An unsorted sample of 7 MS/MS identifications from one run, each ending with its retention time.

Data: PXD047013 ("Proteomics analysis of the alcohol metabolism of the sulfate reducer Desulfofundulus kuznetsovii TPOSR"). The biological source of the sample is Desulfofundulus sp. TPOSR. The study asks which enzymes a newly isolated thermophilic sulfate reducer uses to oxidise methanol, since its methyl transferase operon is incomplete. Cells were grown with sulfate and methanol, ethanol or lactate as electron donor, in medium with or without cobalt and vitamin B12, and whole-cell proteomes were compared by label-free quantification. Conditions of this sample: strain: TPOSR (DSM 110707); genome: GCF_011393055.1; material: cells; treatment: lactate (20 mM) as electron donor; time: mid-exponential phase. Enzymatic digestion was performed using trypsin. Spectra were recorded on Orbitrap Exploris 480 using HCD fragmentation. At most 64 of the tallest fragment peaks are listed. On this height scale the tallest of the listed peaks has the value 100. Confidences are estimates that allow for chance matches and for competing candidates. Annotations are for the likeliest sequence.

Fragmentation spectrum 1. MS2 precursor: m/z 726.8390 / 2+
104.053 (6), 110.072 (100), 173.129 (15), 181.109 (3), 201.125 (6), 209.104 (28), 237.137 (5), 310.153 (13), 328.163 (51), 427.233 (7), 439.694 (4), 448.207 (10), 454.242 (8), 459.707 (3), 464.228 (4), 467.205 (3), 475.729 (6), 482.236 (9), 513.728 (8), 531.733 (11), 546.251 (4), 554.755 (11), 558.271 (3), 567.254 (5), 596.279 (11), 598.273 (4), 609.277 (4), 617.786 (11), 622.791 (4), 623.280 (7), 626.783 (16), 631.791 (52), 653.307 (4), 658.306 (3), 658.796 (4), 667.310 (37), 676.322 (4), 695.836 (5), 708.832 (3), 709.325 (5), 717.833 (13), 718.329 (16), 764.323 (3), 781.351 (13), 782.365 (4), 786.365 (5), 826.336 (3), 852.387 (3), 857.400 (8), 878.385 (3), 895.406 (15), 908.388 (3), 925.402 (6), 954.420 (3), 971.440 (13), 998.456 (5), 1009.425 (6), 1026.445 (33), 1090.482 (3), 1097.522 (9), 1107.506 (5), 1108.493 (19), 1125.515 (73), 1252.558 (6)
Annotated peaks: y3 at 328.16, y4 at 427.23, y5 at 558.27, y7 at 786.37, y8 at 857.40, y9 at 971.44, y10 at 1108.49, y10^2 at 554.76, y11^2 at 598.27, y12 at 1252.56, y12^2 at 626.78, b2 at 201.13, b5 at 482.24, b6 at 596.28, b7 at 667.31, b8 at 781.35, b9 at 895.41, b9^2 at 448.21, b10 at 1026.45, b10^2 at 513.73, b11 at 1125.52, b12^2 at 631.79, y3-H2O at 310.15, y9-NH3 at 954.42, y10-H2O at 1090.48, b5-H2O at 464.23, b8-NH3 at 764.32, b9-NH3 at 878.39, b9-NH3^2 at 439.69, b10-NH3 at 1009.43, b11-H2O at 1107.51, b12-H2O^2 at 622.79, b12-NH3^2 at 623.28, b13-H2O^2 at 658.31, b13-NH3^2 at 658.80, a2 at 173.13, a5 at 454.24, a10 at 998.46, a11 at 1097.52, parent-H2O^2 at 717.83, parent-NH3^2 at 718.33, internal HA-CO at 181.11, internal HA at 209.10, internal VH at 237.14, immonium M at 104.05, immonium H at 110.07
Sequence: SLGSHNANNMVHAT
Chance of being right: 99%
Elution time: 12.3 minutes

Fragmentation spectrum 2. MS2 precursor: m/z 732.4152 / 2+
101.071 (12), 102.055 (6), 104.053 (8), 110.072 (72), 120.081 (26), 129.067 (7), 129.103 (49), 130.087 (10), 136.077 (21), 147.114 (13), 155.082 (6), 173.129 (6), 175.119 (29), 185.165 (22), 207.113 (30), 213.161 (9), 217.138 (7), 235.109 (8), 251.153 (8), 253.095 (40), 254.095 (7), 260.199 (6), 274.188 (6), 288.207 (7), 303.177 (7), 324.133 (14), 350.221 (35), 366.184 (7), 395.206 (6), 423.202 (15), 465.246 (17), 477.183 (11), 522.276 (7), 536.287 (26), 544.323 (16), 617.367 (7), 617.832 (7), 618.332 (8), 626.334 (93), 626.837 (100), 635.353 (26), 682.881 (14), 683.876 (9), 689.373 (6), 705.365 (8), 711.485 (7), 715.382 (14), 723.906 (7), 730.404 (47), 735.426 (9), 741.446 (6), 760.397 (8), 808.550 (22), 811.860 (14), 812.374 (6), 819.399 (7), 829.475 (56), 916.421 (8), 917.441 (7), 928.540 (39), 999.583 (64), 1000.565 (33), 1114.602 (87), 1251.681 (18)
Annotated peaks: y1 at 175.12, y3 at 303.18, y5 at 544.32, y6 at 730.40, y7 at 829.48, y8 at 928.54, y9 at 999.58, y10 at 1114.60, y11 at 1251.68, y11^2 at 626.33, y12^2 at 682.88, b2 at 213.16, b3 at 350.22, b4 at 465.25, b5 at 536.29, b6 at 635.35, y11-NH3^2 at 617.83, a2 at 185.17, parent-NH3^2 at 723.91, internal AG at 129.07, internal LH at 251.15, internal HD at 253.10, internal HDA at 324.13, internal HDAV at 423.20, immonium Q at 101.07, immonium H at 110.07, y11-NH3^2+i at 618.33, y11^2+i at 626.84
Sequence: VLHDAVVWQLAGR
Chance of being right: 99%
Elution time: 29.2 minutes

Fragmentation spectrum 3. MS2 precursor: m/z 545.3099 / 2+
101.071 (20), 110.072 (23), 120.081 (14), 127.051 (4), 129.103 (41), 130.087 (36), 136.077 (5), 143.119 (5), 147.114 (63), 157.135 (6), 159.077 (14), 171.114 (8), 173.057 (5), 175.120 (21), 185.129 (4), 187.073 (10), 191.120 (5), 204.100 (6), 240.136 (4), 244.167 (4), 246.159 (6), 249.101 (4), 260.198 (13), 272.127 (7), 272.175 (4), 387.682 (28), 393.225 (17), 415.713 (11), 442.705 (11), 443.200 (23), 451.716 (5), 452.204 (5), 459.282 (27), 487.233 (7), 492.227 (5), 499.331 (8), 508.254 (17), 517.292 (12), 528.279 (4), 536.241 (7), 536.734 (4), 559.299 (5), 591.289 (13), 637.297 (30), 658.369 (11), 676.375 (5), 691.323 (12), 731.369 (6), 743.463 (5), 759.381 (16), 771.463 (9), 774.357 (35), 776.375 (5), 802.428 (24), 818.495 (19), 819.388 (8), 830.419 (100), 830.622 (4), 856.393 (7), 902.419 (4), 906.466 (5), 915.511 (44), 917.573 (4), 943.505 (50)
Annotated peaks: y1 at 147.11, y2 at 260.20, y5 at 499.33, y7 at 818.50, y8 at 917.57, y8^2 at 459.28, b2 at 173.06, b3 at 272.13, b5 at 591.29, b7 at 759.38, b8 at 830.42, b8^2 at 415.71, b9 at 943.51, y1-H2O at 129.10, y1-NH3 at 130.09, a8 at 802.43, a9 at 915.51, internal PAA at 240.14, immonium Y at 136.08
Sequence: GDVYRPAAIK
Chance of being right: 99%
Elution time: 14.0 minutes

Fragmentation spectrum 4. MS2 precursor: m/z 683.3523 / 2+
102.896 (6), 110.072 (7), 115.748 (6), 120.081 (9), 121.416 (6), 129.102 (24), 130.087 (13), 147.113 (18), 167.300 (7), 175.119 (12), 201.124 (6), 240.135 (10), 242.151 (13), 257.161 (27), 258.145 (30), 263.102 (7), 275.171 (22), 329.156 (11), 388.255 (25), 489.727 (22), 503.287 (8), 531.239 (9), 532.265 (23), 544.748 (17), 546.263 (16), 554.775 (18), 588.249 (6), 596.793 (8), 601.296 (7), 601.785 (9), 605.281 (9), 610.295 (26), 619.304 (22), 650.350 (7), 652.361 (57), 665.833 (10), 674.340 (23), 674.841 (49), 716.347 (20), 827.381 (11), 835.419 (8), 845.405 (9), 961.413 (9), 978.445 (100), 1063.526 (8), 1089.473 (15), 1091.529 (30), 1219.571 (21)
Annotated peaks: y1 at 147.11, y2 at 275.17, y3 at 388.26, y4 at 503.29, y5 at 650.35, b3 at 329.16, b4 at 531.24, b5 at 588.25, b6 at 716.35, b8 at 978.45, b8^2 at 489.73, b9 at 1091.53, b9^2 at 546.26, b10 at 1219.57, b10^2 at 610.30, y1-H2O at 129.10, y1-NH3 at 130.09, y2-H2O at 257.16, y2-NH3 at 258.15, b7-H2O at 845.41, b8-NH3 at 961.41, b10-H2O^2 at 601.30, b10-NH3^2 at 601.79, a9 at 1063.53, parent-H2O^2 at 674.34, parent-NH3^2 at 674.84, internal IQ at 242.15, internal FD at 263.10, immonium F at 120.08
Sequence: GRDW[Oxidation]GKFDIQK
Chance of being right: 90%
Elution time: 16.5 minutes

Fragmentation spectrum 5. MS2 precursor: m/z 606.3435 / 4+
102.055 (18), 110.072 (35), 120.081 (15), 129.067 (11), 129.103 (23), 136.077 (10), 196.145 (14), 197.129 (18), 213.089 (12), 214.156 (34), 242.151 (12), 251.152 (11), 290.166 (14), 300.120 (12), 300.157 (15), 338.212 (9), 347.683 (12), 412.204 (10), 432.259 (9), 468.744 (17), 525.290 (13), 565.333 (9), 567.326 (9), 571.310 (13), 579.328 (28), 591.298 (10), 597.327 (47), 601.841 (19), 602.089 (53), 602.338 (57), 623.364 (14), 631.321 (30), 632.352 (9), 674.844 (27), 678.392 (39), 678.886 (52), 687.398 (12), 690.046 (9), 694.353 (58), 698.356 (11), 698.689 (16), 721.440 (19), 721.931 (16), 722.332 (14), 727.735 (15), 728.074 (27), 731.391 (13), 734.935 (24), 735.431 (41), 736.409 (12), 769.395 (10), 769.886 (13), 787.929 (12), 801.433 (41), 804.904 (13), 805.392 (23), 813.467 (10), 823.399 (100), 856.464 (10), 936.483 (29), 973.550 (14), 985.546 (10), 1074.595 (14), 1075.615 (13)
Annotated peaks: y3 at 432.26, y4 at 579.33, y4^2 at 290.17, y5 at 694.35, y5^2 at 347.68, y6 at 823.40, y6^2 at 412.20, y7 at 936.48, y7^2 at 468.74, y8^2 at 525.29, y10^2 at 631.32, y11^2 at 674.84, y12^2 at 731.39, y13^2 at 787.93, y14^2 at 856.46, y14^3 at 571.31, y17^3 at 690.05, y18^3 at 727.74, b2 at 242.15, b12^2 at 687.40, y1-H2O at 129.10, y6-H2O at 805.39, b3-NH3 at 338.21, b5-H2O at 565.33, b12-H2O^2 at 678.39, b12-NH3^2 at 678.89, b13-H2O^2 at 734.94, b13-NH3^2 at 735.43, a2 at 214.16, parent-H2O^4 at 601.84, parent-NH3^4 at 602.09, internal PD at 213.09, internal HL at 251.15, internal SPD at 300.12, immonium E at 102.06, immonium H at 110.07, immonium F at 120.08, parent-NH3^4+i at 602.34, y18^3+i at 728.07
Sequence: QILVEKHLISPDLLEN[Deamidated]FERK
Chance of being right: 99%
Elution time: 34.0 minutes

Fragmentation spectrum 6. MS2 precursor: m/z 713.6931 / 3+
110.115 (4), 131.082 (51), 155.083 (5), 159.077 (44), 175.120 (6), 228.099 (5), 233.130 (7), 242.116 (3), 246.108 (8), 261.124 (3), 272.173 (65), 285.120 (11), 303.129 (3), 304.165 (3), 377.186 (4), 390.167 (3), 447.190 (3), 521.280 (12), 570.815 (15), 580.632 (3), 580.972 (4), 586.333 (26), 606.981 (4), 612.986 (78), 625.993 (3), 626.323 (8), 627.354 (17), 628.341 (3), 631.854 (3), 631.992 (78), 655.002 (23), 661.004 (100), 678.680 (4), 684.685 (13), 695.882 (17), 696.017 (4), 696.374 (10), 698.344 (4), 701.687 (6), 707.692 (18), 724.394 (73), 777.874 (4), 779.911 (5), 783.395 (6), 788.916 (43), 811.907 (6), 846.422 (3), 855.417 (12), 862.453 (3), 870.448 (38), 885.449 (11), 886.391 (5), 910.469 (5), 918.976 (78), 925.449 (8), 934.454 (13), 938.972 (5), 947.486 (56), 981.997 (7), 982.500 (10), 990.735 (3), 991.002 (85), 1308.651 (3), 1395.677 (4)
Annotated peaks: y1 at 175.12, y2 at 272.17, y5 at 586.33, y8 at 885.45, y9^2 at 521.28, y10^2 at 570.82, y11^2 at 627.35, y12^2 at 695.88, y13^2 at 724.39, y14^2 at 788.92, y15^2 at 870.45, y16^2 at 918.98, y17^2 at 947.49, y17^3 at 631.99, y18^2 at 991.00, y18^3 at 661.00, y19^3 at 684.69, b2 at 159.08, b3 at 246.11, b4 at 303.13, b18^2 at 934.45, y14-H2O^2 at 779.91, y16-NH3^2 at 910.47, y17-NH3^2 at 938.97, y18-H2O^2 at 982.00, b3-H2O at 228.10, b4-H2O at 285.12, b18-H2O^2 at 925.45, a2 at 131.08, parent-H2O^3 at 707.69, internal GP at 155.08, internal PY-CO at 233.13, internal SGP at 242.12, internal PY at 261.12, internal PYE at 390.17, internal GPYE at 447.19, y18-H2O^2+i at 982.50
Sequence: SASGPYEGHLVRPSDGKEPR
Chance of being right: 99%
Elution time: 17.7 minutes

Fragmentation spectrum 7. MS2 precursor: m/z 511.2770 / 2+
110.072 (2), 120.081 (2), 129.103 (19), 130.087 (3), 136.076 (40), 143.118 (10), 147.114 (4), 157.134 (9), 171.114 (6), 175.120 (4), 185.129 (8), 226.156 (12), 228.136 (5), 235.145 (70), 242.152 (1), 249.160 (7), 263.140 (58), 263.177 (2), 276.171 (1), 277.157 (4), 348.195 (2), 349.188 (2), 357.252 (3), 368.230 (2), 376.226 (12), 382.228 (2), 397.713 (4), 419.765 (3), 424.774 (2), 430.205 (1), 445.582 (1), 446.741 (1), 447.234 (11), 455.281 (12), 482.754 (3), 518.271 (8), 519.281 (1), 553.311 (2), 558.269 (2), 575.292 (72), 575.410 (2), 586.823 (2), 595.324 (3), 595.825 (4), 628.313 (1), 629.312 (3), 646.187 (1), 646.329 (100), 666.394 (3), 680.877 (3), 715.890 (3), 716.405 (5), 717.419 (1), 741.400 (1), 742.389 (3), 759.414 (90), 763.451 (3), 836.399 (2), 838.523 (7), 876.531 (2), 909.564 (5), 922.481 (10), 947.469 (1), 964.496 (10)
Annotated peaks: y1 at 175.12, y2 at 276.17, y4 at 447.23, y5 at 518.27, y6 at 575.29, y7 at 646.33, y8 at 759.41, y9 at 922.48, b2 at 263.14, b3 at 376.23, y4-NH3 at 430.21, y6-NH3 at 558.27, y7-H2O at 628.31, y8-H2O at 741.40, y8-NH3 at 742.39, a2 at 235.15, internal LA-CO at 157.13, internal LA at 185.13, internal LAG at 242.15, internal YL-CO at 249.16, internal YL at 277.16, internal YLA at 348.20, immonium Y at 136.08
Sequence: VYLAGAGNTR
Chance of being right: 99%
Elution time: 14.7 minutes